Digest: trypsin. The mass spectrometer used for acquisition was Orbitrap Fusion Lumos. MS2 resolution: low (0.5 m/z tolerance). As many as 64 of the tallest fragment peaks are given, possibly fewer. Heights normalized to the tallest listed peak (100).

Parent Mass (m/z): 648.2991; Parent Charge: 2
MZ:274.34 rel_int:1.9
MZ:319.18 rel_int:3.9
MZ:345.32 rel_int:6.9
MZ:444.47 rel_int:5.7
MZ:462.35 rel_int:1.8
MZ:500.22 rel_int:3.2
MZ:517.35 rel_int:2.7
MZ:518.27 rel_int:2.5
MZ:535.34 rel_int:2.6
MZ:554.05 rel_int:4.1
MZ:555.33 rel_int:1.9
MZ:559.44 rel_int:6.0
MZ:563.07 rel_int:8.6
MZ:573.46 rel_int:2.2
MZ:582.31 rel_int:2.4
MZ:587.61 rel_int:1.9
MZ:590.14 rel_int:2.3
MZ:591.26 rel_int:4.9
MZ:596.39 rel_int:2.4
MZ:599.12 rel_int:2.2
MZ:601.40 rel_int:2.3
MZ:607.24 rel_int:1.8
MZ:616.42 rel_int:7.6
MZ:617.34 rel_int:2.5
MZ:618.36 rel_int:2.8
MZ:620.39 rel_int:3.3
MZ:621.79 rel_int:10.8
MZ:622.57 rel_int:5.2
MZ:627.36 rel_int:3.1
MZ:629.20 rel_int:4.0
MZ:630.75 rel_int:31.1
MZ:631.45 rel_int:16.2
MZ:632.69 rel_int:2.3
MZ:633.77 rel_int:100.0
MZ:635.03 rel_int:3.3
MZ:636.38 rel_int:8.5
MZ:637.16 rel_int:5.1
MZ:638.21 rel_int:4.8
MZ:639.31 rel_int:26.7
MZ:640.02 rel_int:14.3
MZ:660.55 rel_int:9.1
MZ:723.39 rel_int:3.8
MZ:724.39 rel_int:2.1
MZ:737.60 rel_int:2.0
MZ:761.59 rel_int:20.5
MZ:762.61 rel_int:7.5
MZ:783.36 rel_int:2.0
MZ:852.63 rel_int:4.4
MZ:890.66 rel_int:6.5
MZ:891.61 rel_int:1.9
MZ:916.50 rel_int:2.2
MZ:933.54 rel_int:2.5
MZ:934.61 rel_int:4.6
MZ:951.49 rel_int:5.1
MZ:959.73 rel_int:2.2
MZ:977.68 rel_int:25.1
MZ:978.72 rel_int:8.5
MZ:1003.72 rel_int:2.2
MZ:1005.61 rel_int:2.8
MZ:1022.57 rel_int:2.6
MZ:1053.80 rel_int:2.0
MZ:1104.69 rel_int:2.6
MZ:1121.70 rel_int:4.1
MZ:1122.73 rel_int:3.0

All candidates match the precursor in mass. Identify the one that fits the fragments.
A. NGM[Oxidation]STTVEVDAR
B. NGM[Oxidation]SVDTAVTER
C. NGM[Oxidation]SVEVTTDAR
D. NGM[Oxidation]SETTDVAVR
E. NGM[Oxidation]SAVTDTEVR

Answer: D (NGM[Oxidation]SETTDVAVR). Count the b and y ions that match: 6 for A, 8 for B, 8 for C, 18 for D and 8 for E.

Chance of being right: 99%
Peak annotations: 639.31 is p-H2O++ | 977.68 is y9 | 761.59 is y7 | 660.55 is y6 | 563.07 is y10++ | 636.38 is b6 | 978.72 is y9 iso1 | 762.61 is y7 iso1 | 345.32 is y3 | 890.66 is y8 | 559.44 is y5 | 444.47 is y4 | 951.49 is b9 | 1121.70 is b11 | 319.18 is b3 | 1122.73 is b11 iso1 | 1005.61 is b10-NH3 | 618.36 is b6-H2O | 517.35 is b5-H2O | 1104.69 is b11-NH3 | 535.34 is b5 | 1022.57 is b10 | 933.54 is b9-H2O | 959.73 is y9-H2O | 274.34 is y2 | 891.61 is y8 iso1